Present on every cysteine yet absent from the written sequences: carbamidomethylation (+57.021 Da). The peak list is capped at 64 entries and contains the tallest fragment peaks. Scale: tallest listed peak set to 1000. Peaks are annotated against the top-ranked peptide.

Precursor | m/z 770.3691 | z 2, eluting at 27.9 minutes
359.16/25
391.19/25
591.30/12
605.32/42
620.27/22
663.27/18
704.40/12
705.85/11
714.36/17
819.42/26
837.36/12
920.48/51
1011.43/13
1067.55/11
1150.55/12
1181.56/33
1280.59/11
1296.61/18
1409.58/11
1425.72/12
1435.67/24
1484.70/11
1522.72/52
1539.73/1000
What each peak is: [(391.19, "y3"), (605.32, "y5"), (704.40, "y6"), (819.42, "y7"), (920.48, "y8"), (1067.55, "y9"), (1181.56, "y10"), (591.30, "y10^2"), (1296.61, "y11"), (359.16, "b3"), (620.27, "b5"), (1539.73, "parent")]
Putative peptide: DKDNFTDVTLSER (confidence 99%)
Modifications: none | Formula: C64H102N18O26 | Intensity explained: 86% | Bonds covered: 8 of 12 | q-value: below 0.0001

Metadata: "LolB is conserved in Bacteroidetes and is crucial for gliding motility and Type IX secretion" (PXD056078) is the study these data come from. Organism of origin: Flavobacterium johnsoniae. The digest was prepared with trypsin. Data acquired on timsTOF Pro.